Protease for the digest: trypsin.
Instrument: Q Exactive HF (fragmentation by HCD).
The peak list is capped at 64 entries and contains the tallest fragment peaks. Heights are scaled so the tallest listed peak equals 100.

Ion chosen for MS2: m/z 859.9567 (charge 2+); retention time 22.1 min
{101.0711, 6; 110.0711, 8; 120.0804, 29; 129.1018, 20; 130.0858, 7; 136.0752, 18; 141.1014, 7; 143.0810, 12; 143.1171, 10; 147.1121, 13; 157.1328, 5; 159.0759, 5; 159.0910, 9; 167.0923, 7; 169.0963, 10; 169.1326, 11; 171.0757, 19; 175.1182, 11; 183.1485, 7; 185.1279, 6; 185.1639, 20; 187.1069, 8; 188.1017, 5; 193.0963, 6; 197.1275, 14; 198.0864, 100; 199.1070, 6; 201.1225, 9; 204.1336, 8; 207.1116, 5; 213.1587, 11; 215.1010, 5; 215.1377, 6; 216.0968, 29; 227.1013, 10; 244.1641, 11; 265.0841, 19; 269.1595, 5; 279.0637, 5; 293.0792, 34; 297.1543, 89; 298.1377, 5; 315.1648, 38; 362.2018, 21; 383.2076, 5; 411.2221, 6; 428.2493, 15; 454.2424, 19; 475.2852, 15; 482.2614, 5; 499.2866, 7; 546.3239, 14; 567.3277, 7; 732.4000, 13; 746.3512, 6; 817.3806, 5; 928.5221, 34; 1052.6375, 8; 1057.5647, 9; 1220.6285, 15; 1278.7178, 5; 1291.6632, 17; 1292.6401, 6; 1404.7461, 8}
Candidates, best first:
1. (cam)-GTVIAYEPVWAIGTGK: 0.65
2. something else: 0.35
Observed mass: 1717.899 Da
Assignments: 129.10 = y1-H2O; 130.09 = y1-NH3; 136.08 = imm Y; 147.11 = y1; 157.13 = IA-CO internal; 159.08 = GT internal; 159.09 = imm W; 169.13 = PV-CO internal; 185.13 = IA internal; 185.16 = VI-CO internal; 187.11 = y2-NH3; 188.10 = a2; 197.13 = PV internal; 198.09 = b2-H2O; 199.11 = EP-CO internal; 201.12 = TV internal; 204.13 = y2; 213.16 = VI internal; 216.10 = b2; 227.10 = EP internal; 297.15 = b3-H2O; 315.16 = b3; 362.20 = y4; 383.21 = PVW internal; 428.25 = b4; 454.24 = PVWA internal; 475.29 = y5; 499.29 = b5; 546.32 = y6; 567.33 = PVWAI internal; 732.40 = y7; 928.52 = y9; 1057.56 = y10; 1220.63 = y11; 1291.66 = y12; 1404.75 = y13